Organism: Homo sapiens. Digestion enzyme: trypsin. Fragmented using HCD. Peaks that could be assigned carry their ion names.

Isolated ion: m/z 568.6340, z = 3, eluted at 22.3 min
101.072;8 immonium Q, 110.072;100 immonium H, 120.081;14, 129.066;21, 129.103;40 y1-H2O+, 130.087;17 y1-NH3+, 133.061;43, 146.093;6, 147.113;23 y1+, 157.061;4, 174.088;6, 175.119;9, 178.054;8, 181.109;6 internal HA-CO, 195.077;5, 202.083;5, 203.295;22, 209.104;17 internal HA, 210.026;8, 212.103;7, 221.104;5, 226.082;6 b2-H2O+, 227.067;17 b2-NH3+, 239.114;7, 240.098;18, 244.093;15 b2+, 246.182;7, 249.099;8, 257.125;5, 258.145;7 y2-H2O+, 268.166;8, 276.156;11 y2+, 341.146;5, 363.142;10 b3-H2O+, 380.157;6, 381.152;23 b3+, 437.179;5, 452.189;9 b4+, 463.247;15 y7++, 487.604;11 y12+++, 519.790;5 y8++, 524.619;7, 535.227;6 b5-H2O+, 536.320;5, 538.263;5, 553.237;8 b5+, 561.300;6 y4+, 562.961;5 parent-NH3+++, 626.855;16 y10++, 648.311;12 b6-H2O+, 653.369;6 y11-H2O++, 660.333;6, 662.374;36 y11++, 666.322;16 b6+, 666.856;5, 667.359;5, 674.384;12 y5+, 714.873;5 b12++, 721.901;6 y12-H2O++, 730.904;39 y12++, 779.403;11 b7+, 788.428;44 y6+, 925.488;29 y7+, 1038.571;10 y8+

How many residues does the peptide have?
Length: 14 residues.

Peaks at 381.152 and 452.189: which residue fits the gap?
Taking the difference yields 71.037, in agreement with alanine (A), residue mass 71.037.

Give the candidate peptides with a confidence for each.
DQHATIIHNLREEK - 0.99